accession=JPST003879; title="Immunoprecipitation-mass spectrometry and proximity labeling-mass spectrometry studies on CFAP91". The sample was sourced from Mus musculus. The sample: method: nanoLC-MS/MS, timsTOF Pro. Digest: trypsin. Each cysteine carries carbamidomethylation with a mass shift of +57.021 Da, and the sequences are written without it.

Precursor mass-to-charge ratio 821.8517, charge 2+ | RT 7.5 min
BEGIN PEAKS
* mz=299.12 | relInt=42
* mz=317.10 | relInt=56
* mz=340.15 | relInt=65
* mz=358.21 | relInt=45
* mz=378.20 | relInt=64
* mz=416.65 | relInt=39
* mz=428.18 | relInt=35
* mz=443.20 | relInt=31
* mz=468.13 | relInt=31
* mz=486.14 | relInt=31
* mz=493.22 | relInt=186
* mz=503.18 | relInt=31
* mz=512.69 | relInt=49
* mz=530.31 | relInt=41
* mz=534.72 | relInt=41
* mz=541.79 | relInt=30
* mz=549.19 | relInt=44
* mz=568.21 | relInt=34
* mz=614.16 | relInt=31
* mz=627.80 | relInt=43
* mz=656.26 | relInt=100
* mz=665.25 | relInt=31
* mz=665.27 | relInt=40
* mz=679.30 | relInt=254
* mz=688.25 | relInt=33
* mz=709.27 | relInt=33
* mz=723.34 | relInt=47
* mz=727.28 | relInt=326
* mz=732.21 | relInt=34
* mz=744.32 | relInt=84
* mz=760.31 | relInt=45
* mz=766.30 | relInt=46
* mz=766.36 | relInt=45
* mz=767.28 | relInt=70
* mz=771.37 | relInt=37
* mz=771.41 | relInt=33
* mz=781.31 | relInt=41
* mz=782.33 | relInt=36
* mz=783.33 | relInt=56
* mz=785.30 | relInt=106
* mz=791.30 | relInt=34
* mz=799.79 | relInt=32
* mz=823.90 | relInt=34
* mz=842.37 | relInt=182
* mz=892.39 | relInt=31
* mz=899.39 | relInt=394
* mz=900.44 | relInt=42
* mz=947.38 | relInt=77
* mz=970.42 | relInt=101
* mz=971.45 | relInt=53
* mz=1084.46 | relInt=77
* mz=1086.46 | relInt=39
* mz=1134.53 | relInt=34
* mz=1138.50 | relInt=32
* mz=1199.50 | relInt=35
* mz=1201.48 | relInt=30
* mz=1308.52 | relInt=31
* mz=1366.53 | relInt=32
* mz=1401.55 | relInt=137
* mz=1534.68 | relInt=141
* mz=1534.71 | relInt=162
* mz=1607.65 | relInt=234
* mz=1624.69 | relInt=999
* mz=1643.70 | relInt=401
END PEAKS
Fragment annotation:
| m/z | ion |
|---|---|
| 378.20 | y4 |
| 493.22 | y5 +D |
| 679.30 | y6 +W |
| 842.37 | y7 +Y |
| 899.39 | y8 +G |
| 970.42 | y9 +A |
| 1084.46 | y10 +N |
| 1199.50 | y11 +D |
| 1401.55 | y13 +DS |
| 744.32 | b7 |
| 340.15 | b3-NH3 |
| 656.26 | b6-NH3 |
| 727.28 | b7-NH3 |
| 783.33 | b8-H2O |
| 947.38 | b9-NH3 |
Putative IDs:
1) QLDSDNAGYWDSSGK - secure, 99%
Mods: none; Monoisotopic mass: 1641.6907 Da; Mass error: -1.1 ppm; Explained intensity: 37%; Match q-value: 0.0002; Source protein: Testis expressed gene 16 (Tex16, F6Z198); Residues: 455-469; Residues whose order the peaks leave open: Q1-L2, D3-S4, S12-K15